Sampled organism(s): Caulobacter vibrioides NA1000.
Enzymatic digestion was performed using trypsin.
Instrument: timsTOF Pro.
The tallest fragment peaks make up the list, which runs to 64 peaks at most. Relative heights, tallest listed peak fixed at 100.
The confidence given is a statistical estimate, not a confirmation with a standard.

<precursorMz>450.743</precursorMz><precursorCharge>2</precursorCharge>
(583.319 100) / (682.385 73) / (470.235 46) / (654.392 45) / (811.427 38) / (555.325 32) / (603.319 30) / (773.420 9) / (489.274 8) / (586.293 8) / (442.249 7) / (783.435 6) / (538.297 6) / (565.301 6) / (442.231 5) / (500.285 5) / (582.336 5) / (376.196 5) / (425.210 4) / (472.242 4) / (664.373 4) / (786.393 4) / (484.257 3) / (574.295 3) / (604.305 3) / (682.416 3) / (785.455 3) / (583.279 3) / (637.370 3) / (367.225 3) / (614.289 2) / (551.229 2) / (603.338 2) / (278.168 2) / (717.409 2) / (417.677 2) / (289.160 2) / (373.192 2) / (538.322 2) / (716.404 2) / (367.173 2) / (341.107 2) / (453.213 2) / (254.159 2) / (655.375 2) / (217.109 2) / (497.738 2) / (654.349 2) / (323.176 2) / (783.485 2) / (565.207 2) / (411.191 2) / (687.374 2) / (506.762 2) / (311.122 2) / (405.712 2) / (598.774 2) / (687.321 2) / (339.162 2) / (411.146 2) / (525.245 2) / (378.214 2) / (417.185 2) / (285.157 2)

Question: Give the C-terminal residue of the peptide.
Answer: A, alanine.

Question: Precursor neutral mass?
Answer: From (m/z − 1.00728) × 2 we get 899.471 Da.

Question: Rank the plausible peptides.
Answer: RPSEIVEA 90%

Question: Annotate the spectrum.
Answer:
b2: 254.159
b4: 470.235
b5: 583.319
b6: 682.385
b7: 811.427
b4-NH3: 453.213
b5-H2O: 565.301
b6-H2O: 664.373
a5: 555.325
a6: 654.392
a7: 783.435
precursor-NH3²⁺: 442.231

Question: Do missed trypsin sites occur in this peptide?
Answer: There are none.